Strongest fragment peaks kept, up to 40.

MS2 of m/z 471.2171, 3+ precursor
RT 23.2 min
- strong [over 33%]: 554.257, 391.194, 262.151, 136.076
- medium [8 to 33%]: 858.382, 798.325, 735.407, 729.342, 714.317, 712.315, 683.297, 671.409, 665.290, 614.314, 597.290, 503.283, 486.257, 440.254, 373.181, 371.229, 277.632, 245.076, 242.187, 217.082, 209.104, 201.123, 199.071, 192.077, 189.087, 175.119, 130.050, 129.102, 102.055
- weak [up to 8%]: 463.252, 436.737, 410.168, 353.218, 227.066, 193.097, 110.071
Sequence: KLEDQN(+0.98)EYESR
Confidence: very high
Taxon: Homo sapiens
Residues whose order the peaks leave open: K1-L2
Fragment matches:
y4	554.257
y3	391.194
immonium Y	136.076
y2	262.151
immonium E	102.055
b4	486.257
internal ES-CO	189.087
y4++	277.632
y6	798.325
b3	371.229
b6	729.342
y5-H2O	665.290
internal ES	217.082
y5	683.297
y1	175.119
y3-H2O	373.181
internal ED	245.076
b7	858.382
b6-NH3	712.315
b5	614.314
internal ES-H2O	199.071
b2	242.187
b5-NH3	597.290
internal ED-H2O	227.066
b3-H2O	353.218

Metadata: This one is from Homo sapiens. Conditions of this sample: material: prostate tissue, FFPE radical prostatectomy; extract: whole cell protein extract, FASP digest; method: super-SILAC spike-in, SAX fractionation, Q Exactive. The proteins had been digested by trypsin. Fragmentation type: HCD.